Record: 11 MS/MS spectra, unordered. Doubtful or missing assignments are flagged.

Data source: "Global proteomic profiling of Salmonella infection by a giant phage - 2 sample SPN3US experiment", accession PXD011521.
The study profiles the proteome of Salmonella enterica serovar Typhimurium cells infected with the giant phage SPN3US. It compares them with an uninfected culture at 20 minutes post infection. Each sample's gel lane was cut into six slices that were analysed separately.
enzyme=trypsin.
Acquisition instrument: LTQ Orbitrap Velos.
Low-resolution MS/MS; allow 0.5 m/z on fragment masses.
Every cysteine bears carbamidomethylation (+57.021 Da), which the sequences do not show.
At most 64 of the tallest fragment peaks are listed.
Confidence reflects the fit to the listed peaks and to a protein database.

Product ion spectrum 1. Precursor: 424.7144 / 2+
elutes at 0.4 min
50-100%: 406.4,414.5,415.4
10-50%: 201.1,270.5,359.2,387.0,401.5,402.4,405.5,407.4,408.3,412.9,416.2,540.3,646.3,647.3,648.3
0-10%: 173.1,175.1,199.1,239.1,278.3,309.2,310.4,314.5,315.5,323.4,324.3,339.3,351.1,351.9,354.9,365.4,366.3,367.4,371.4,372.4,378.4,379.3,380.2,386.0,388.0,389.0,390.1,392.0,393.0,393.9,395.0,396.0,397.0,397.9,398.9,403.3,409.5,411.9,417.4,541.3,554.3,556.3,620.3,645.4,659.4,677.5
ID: unknown
Observed mass: 847.414 Da

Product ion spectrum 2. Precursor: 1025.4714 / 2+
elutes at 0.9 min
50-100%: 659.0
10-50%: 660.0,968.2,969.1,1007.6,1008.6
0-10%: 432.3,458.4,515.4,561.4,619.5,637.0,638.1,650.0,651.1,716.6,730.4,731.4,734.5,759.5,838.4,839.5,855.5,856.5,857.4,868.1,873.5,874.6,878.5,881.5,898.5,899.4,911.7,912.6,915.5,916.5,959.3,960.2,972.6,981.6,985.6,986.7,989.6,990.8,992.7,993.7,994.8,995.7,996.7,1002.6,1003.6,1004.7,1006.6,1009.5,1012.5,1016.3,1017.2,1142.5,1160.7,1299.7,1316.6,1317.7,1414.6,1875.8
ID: DLSGFVDGTENPAGEETRR (prob. 99%)
Observed mass: 2048.928 Da
Labelled peaks:
- 432.3: y3
- 515.4: y9^2+
- 561.4: y4
- 619.5: b6
- 659.0: y12^2+
- 730.4: y6-NH3
- 731.4: y6-NH3 isotope
- 839.5: y15^2+
- 868.1: y16^2+
- 898.5: y8-NH3
- 899.4: y8-NH3 isotope
- 911.7: y17^2+
- 915.5: y8
- 916.5: y8 isotope
- 968.2: y18^2+
- 1003.6: b10-H2O
- 1004.7: b10-H2O isotope
- 1012.5: y9-NH3
- 1316.6: y12
- 1317.7: y12 isotope
- 1414.6: y13-NH3
- 1875.8: b18

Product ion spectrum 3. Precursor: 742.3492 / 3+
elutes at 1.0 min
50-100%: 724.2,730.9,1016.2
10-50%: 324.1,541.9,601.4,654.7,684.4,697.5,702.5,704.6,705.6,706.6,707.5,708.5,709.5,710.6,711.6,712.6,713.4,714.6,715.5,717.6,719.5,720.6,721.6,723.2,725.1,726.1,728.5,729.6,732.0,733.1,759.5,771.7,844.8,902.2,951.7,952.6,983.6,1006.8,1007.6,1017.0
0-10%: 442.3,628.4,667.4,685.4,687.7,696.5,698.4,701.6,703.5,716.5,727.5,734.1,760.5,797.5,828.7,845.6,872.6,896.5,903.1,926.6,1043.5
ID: GHEVNFICADDAHGTPIMLK (prob. 99%)
Observed mass: 2224.026 Da
Labelled peaks:
- 324.1: b3
- 541.9: y10^2+
- 601.4: y5
- 684.4: b6 or y6-H2O
- 702.5: y6
- 759.5: y7
- 760.5: y7 isotope
- 771.7: y14^2+
- 797.5: b7
- 896.5: y8
- 902.2: y16^2+
- 951.7: y17^2+
- 983.6: b18^2+
- 1016.2: y18^2+

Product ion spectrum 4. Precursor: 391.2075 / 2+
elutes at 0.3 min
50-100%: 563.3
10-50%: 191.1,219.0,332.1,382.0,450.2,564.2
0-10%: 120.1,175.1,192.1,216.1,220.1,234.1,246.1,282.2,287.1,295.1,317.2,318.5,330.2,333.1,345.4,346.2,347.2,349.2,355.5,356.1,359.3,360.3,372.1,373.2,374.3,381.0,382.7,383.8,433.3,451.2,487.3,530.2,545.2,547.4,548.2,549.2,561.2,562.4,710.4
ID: AFITDSK (prob. 70%) / AFLTDSK (prob. 20%)
Leucine and isoleucine cannot be told apart here.
Observed mass: 780.400 Da
Labelled peaks, assuming the first:
- 120.1: Imm-F
- 191.1: a2
- 219.0: b2
- 234.1: y2
- 332.1: b3 or y3-NH3
- 349.2: y3
- 382.0: parent-H2O^2+
- 433.3: b4
- 450.2: y4
- 451.2: y4 isotope
- 530.2: b5-H2O
- 548.2: b5
- 549.2: b5 isotope
- 563.3: y5
- 564.2: y5 isotope

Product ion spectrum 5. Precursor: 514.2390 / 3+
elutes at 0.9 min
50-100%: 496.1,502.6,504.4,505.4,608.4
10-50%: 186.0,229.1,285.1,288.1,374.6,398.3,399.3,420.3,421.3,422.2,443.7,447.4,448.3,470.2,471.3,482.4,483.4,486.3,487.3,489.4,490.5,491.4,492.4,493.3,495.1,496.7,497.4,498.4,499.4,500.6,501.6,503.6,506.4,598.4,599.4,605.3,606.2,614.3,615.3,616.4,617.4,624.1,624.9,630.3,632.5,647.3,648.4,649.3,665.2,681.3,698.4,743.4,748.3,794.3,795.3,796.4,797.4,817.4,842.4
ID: none found
Observed mass: 1539.695 Da

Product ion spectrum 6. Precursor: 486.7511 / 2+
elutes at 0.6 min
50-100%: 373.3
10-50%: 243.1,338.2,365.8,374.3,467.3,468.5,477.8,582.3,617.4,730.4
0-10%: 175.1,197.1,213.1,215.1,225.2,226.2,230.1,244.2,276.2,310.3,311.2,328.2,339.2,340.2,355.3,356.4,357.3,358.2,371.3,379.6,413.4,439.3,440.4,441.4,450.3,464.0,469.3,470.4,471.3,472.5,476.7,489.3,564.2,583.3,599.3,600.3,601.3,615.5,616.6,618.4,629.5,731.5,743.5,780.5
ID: ELLEDPTR (prob. 95%)
Observed mass: 971.488 Da
Labelled peaks:
- 175.1: y1
- 215.1: a2
- 243.1: b2
- 276.2: y2
- 338.2: b3-H2O
- 355.3: y3-H2O
- 365.8: y6^2+
- 373.3: y3
- 374.3: y3 isotope
- 467.3: b4-H2O
- 477.8: parent-H2O^2+
- 582.3: b5-H2O
- 583.3: b5-H2O isotope
- 599.3: y5-H2O
- 617.4: y5
- 618.4: y5 isotope
- 730.4: y6
- 731.5: y6 isotope

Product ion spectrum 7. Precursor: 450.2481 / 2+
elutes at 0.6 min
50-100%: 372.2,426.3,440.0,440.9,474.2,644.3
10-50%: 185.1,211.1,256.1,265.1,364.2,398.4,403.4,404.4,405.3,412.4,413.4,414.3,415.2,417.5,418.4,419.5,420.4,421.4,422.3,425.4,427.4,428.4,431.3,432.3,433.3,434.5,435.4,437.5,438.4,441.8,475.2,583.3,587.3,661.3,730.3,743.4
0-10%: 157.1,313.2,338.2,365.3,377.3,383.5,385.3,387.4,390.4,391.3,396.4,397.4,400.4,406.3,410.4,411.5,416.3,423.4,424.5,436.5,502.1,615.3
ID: AIAGIPDSR (prob. 75%) / anything else (prob. 25%)
Observed mass: 898.482 Da
Labelled peaks:
- 185.1: b2
- 256.1: b3
- 313.2: b4
- 377.3: y3
- 426.3: b5
- 427.4: b5 isotope
- 440.9: parent-H2O^2+
- 474.2: y4
- 475.2: y4 isotope
- 587.3: y5
- 644.3: y6

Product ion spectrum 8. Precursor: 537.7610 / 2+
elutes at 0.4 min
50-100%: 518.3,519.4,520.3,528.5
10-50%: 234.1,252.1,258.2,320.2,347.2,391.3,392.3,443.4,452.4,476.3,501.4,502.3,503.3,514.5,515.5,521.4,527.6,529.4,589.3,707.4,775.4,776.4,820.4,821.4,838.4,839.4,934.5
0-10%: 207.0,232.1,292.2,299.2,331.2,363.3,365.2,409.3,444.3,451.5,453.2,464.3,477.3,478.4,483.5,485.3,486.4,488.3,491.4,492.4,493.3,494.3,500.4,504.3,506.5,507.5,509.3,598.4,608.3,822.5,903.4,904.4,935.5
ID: none found
Observed mass: 1073.507 Da

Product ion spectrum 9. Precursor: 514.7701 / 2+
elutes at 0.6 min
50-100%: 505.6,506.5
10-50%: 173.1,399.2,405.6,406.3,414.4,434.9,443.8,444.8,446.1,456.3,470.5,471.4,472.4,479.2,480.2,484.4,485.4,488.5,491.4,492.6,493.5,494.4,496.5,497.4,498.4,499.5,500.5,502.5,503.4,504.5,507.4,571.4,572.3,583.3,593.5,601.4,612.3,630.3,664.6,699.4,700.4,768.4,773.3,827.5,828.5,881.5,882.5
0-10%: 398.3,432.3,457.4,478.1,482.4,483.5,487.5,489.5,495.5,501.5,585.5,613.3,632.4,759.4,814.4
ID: no confident match
Observed mass: 1027.526 Da

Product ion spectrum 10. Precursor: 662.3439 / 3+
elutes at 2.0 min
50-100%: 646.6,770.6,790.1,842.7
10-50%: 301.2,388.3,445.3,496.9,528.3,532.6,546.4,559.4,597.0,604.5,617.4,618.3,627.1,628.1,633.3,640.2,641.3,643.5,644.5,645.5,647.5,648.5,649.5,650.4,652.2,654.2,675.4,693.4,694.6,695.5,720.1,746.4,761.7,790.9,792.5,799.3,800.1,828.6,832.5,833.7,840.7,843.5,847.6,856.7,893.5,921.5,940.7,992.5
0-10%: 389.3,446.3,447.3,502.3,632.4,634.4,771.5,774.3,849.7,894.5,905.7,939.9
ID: none found
Observed mass: 1984.010 Da

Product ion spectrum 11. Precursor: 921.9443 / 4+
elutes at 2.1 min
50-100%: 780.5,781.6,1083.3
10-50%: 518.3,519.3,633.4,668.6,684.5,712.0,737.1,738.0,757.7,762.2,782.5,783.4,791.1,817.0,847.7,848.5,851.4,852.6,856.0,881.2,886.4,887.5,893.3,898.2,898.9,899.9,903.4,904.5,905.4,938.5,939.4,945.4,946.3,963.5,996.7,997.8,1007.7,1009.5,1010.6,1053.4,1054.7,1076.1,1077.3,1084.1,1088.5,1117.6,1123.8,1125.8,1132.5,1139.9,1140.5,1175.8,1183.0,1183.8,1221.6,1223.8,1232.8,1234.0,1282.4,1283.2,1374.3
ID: unassigned
Observed mass: 3683.748 Da